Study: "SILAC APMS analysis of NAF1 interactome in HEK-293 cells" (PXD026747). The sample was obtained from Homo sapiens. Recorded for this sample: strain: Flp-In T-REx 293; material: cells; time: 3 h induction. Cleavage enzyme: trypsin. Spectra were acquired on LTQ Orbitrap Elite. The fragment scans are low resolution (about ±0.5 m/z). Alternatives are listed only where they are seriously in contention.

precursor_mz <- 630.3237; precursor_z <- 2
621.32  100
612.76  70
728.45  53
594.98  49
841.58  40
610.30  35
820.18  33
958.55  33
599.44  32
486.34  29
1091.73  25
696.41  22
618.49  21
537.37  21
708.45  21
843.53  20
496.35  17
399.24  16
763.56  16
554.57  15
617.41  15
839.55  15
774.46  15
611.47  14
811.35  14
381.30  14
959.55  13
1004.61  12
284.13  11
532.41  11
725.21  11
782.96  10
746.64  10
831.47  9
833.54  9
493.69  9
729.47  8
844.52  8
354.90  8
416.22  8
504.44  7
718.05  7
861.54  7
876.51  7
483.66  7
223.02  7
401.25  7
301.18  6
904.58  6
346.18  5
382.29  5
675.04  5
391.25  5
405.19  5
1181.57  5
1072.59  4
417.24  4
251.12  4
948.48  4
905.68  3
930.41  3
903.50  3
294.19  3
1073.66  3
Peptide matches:
1) APSYLEISSMR[Label:13C(6)]: 99%
Mods: a heavy SILAC label on R11 | Formula: C48[13C]6H88N14O18S | Calculated monoisotopic mass: 1258.6323 Da | Intensity explained: 49% | Bond coverage: 9 of 10 | Precursor neutral mass: 1258.633 Da | Order not shown by the fragments: M10-R11
Peak identities: 399.24 y3 | 486.34 y4 | 599.44 y5 | 728.45 y6 | 841.58 y7 | 1004.61 y8 | 1091.73 y9 | 594.98 y10²⁺ | 532.41 b5 | 774.46 b7 | 861.54 b8 | 948.48 b9 | 294.19 y2-H2O | 381.30 y3-H2O | 537.37 y9-H2O²⁺ | 401.25 b4-H2O | 843.53 b8-H2O | 391.25 a4 | 504.44 a5 | 833.54 a8 | 621.32 precursor-H2O²⁺ | 729.47 y6+i | 844.52 b8-H2O+i